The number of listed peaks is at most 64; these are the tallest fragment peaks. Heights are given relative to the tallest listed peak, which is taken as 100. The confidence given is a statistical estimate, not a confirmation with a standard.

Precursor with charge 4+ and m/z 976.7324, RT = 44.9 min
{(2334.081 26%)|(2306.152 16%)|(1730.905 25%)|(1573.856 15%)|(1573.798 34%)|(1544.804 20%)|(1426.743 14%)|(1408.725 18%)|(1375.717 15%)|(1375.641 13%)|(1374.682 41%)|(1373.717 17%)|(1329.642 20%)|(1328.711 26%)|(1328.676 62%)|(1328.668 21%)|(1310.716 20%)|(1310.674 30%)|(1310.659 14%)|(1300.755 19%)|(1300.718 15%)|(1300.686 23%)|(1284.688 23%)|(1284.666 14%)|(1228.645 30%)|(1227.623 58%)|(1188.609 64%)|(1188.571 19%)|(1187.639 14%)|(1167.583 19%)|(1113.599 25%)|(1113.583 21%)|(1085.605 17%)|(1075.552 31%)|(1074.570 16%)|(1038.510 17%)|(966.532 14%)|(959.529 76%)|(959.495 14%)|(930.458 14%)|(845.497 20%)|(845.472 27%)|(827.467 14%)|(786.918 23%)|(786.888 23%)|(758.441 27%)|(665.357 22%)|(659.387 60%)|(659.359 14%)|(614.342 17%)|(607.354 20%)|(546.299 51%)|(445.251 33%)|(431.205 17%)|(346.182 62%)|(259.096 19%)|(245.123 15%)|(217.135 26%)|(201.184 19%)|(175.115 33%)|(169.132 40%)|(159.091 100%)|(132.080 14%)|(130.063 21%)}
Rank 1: [+304.2054]-YRPSSAFNTPFWTTN[+0.9840]SGNPVWNN[+0.9840]NSVLTVGNR
Estimated probability: 55%
Could also be: [+304.2054]-YRPSSAFNTPFWTTNSGNPVWNN[+0.9840]NSVLTVGNR at M+1 - 30%; none of these - 15%
Either deamidation, or the instrument picked a heavier isotope.
Neutral mass: 3902.900 Da
Fragment assignments (best match):
{(2334.081 26%) = b18|(2306.152 16%) = ?|(1730.905 25%) = ?|(1573.856 15%) = ?|(1573.798 34%) = ?|(1544.804 20%) = ?|(1426.743 14%) = ?|(1408.725 18%) = b10-17|(1375.717 15%) = ?|(1375.641 13%) = ?|(1374.682 41%) = y12|(1373.717 17%) = ?|(1329.642 20%) = ?|(1328.711 26%) = ?|(1328.676 62%) = b9|(1328.668 21%) = ?|(1310.716 20%) = ?|(1310.674 30%) = b9-18|(1310.659 14%) = ?|(1300.755 19%) = ?|(1300.718 15%) = ?|(1300.686 23%) = a9|(1284.688 23%) = ?|(1284.666 14%) = ?|(1228.645 30%) = ?|(1227.623 58%) = b8|(1188.609 64%) = y11|(1188.571 19%) = ?|(1187.639 14%) = ?|(1167.583 19%) = ?|(1113.599 25%) = b7|(1113.583 21%) = ?|(1085.605 17%) = a7|(1075.552 31%) = ?|(1074.570 16%) = y10|(1038.510 17%) = b15^2+|(966.532 14%) = b6|(959.529 76%) = y9|(959.495 14%) = ?|(930.458 14%) = b13^2+|(845.497 20%) = ?|(845.472 27%) = y8|(827.467 14%) = y8-18|(786.918 23%) = b11^2+|(786.888 23%) = ?|(758.441 27%) = y7|(665.357 22%) = ?|(659.387 60%) = y6|(659.359 14%) = ?|(614.342 17%) = ?|(607.354 20%) = b2-17|(546.299 51%) = y5|(445.251 33%) = y4|(431.205 17%) = internal-PFW|(346.182 62%) = y3|(259.096 19%) = ?|(245.123 15%) = ?|(217.135 26%) = ?|(201.184 19%) = ?|(175.115 33%) = ?|(169.132 40%) = ?|(159.091 100%) = imm. W|(132.080 14%) = ?|(130.063 21%) = ?}

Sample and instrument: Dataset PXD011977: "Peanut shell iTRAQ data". The sample under study is from Arachis hypogaea. Recorded for this sample: run type: fraction series; material: shell; extract: high-pH reversed-phase peptide fraction; itraq channels: mixed treatment conditions. Cleavage enzyme: trypsin. Spectra from TripleTOF 5600.